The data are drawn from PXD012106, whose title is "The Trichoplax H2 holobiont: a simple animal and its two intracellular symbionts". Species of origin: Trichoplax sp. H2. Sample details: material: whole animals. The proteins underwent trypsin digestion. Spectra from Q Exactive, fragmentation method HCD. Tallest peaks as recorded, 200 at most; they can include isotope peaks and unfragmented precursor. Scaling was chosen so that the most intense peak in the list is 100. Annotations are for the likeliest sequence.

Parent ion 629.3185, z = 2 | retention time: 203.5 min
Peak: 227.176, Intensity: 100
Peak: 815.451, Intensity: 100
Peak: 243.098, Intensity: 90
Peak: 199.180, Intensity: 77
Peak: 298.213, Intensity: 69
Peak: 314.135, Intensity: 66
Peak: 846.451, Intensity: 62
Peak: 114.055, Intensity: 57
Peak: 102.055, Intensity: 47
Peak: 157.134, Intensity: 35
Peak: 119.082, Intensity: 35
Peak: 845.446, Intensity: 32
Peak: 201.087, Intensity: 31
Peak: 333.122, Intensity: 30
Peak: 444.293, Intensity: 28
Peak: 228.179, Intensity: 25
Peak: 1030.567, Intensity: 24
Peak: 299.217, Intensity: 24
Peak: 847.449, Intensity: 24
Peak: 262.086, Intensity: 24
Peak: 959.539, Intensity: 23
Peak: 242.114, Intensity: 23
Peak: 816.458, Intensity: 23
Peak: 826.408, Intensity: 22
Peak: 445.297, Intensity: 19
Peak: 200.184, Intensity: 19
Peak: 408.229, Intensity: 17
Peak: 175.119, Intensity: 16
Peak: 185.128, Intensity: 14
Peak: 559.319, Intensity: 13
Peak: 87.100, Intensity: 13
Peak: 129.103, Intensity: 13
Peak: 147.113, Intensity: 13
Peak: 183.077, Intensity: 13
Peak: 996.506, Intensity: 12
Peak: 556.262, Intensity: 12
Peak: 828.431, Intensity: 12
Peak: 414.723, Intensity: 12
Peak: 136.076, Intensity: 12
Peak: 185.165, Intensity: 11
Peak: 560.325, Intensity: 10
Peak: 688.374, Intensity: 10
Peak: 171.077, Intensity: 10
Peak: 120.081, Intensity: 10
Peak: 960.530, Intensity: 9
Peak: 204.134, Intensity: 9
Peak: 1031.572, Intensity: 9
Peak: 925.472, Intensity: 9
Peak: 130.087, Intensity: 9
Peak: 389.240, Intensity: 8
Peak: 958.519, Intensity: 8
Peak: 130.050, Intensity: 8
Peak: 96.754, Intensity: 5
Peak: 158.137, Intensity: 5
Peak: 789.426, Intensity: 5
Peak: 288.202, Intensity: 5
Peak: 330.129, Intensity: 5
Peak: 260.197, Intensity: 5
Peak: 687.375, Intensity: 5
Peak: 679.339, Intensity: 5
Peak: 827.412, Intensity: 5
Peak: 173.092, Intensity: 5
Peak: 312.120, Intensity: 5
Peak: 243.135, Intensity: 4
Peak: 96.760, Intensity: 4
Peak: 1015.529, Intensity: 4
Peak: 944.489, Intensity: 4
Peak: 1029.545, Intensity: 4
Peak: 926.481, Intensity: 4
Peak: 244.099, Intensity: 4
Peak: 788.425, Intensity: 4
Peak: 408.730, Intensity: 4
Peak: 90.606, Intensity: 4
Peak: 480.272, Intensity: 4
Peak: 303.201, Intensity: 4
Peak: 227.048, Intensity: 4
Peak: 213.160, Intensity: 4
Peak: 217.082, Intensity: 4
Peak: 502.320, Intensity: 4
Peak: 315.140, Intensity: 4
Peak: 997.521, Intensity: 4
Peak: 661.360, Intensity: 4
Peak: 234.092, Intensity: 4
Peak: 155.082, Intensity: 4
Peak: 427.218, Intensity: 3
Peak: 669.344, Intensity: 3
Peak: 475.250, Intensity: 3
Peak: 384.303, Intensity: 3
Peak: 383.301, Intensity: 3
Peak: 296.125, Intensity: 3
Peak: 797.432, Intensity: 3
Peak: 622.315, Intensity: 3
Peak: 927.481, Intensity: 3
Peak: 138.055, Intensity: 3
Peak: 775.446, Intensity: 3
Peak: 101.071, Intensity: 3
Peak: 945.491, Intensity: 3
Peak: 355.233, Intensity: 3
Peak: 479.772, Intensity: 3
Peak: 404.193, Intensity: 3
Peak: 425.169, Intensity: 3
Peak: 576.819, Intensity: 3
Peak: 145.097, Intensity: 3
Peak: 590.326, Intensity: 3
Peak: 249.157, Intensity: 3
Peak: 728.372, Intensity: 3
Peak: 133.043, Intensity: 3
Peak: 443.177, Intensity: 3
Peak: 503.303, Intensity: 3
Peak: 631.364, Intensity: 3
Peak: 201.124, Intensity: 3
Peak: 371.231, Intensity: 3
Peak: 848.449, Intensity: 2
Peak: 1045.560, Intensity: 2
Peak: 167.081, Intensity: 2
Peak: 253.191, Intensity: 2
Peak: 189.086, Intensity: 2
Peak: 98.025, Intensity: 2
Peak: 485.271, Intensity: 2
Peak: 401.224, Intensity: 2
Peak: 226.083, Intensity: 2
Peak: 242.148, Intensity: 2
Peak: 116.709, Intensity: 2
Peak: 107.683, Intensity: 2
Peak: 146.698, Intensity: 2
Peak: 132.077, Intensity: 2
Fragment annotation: 102.055 imm E; 114.055 b1; 129.103 y1-H2O; 130.087 y1-NH3; 147.113 y1; 243.098 b2; 244.099 b2 13C; 260.197 y2; 296.125 b3-H2O; 312.120 int EAE-H2O; 314.135 b3; 315.140 b3 13C; 330.129 int EAE; 371.231 y3-H2O; 389.240 y3; 408.229 y7²⁺; 408.730 y7²⁺ 13C; 425.169 b4-H2O; 427.218 int PSEL; 443.177 b4; 502.320 y4; 556.262 int PSELE; 631.364 y5; 669.344 int PSELEL; 815.451 y7; 816.458 y7 13C; 944.489 y8; 945.491 y8 13C; 1015.529 y9
Top candidate: [Acetyl]-AEAEPSELELK
Conf.: 0.90
Could also be: none close
PTMs: acetylation on the N-terminus
Theoretical neutral mass: 1256.6136 Da
Error: +7.0 ppm
Backbone bonds with an ion: 9 of 10
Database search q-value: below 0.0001
Measured neutral mass: 1256.622 Da
Looks chimeric with: TC[Carbamidomethyl]AVFGFGDVGK, charge 2, m/z 629.30; its peaks: 204.134 y2; 262.086 b2; 303.201 y3; 333.122 b3; 475.250 y5; 679.339 y7; 826.408 y8; 925.472 y9